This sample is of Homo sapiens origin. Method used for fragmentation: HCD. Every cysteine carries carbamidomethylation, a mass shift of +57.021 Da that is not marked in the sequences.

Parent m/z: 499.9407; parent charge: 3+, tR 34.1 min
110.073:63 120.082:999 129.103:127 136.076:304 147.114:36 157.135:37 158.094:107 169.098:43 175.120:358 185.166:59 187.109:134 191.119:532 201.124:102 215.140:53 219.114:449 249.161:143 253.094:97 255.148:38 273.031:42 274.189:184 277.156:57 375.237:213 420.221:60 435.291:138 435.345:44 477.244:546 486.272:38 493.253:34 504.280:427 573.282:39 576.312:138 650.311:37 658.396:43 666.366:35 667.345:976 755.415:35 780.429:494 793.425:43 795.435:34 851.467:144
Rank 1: [Acetyl]-SLTRFAIYETVR, probability 0.90
Molecular formula: C68H108N18O20; Theoretical neutral mass: 1496.7987 Da; Error: +1.0 ppm; Backbone bonds with an ion: 7 of 11; Protein match: Mitochondrial dicarboxylate carrier (SLC25A10, Q9UBX3); Protein positions: 75-86; Taxon: Homo sapiens; Precursor neutral mass: 1496.800 Da; Order not shown by the fragments: S1-F5
Matched peaks: 175.120 [y1 +R]; 274.189 [y2 +V]; 375.237 [y3 +T]; 504.280 [y4 +E]; 667.345 [y5 +Y]; 780.429 [y6 +I]; 851.467 [y7 +A]; 158.094 [y1-NH3]; 486.272 [y4-H2O]; 215.140 [a2]; 191.119 [int FA-CO]; 201.124 [int TV]; 219.114 [int FA]; 249.161 [int IY-CO]; 277.156 [int IY]; 120.082 [imm. F]; 136.076 [imm. Y]